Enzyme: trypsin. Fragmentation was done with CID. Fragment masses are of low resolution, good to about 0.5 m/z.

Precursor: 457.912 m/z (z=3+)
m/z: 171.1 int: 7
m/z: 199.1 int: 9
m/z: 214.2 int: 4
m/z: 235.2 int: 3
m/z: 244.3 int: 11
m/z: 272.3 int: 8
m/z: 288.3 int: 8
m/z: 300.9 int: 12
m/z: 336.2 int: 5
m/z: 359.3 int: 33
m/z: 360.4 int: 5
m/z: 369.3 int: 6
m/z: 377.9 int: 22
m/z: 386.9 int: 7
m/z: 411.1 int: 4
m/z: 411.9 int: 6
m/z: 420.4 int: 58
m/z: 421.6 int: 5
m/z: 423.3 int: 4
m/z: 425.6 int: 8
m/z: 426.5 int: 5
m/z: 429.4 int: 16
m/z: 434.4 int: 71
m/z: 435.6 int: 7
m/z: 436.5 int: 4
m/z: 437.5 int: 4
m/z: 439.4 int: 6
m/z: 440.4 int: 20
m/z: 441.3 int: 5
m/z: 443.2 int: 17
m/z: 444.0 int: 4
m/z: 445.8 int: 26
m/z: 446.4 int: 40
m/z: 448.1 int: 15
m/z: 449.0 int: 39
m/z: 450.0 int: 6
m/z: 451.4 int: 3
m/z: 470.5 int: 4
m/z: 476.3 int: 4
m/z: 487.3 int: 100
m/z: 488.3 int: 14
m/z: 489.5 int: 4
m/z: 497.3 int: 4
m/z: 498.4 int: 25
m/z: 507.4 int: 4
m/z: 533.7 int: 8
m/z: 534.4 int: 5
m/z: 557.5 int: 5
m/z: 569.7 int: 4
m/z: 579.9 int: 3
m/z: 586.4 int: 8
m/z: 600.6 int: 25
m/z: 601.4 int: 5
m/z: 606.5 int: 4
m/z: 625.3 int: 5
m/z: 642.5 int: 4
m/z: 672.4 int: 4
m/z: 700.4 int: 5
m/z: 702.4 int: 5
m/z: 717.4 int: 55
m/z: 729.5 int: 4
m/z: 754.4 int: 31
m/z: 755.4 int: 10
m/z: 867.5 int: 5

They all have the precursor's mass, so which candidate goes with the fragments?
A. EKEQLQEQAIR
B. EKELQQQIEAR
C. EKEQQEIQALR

Which one? C, EKEQQEIQALR.

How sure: high, 99%
Marked peaks:
244.3	y4^2
288.3	y2
300.9	y5^2
359.3	y3
360.4	y3 13C
377.9	b6-H2O^2
386.9	b6^2
429.4	y7^2
434.4	b7-H2O^2
443.2	b7^2
487.3	y4
488.3	y4 13C
497.3	b4-H2O
498.4	b4-NH3 or b8-H2O^2
507.4	b8^2
600.6	y5
601.4	y5 13C
729.5	y6
754.4	b6-H2O
755.4	b6-H2O 13C